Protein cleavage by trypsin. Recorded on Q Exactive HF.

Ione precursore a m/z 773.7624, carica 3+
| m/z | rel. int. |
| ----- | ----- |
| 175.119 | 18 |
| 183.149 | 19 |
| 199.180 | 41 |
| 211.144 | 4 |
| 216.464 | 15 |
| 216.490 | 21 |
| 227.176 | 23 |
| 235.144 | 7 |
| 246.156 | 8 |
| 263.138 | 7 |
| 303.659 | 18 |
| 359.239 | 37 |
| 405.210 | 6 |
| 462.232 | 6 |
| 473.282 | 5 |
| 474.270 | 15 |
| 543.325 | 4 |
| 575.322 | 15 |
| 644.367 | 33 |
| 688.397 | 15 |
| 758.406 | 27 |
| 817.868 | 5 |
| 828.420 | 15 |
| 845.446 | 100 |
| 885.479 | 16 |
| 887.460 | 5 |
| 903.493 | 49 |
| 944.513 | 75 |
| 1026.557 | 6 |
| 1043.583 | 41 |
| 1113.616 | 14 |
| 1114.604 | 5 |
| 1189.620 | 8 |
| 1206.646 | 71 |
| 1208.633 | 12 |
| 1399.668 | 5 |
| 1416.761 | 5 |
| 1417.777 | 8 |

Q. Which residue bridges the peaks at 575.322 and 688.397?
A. The difference is 113.075, which corresponds to leucine or isoleucine (L/I), residue mass 113.084.

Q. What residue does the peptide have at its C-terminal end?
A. R, arginine.

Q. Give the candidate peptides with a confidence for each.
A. LIAGYGITNPIYVVSNGIDLAR, 99%

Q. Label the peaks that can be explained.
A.
175.119,y1
183.149,int. PI-CO
199.180,a2
211.144,int. PI
227.176,b2
235.144,int. YV-CO
246.156,y2
263.138,int. YV
359.239,y3
405.210,int. IAGY
474.270,y4
575.322,b6
644.367,y6
688.397,b7
758.406,y7
828.420,y8-NH3
845.446,y8
885.479,b9-H2O
903.493,b9
944.513,y9
1026.557,y10-NH3
1043.583,y10
1113.616,b11
1189.620,y11-NH3
1206.646,y11
1416.761,y13

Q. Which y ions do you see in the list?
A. y1, y2, y3, y4, y6, y7, y8, y9, y10, y11 and y13.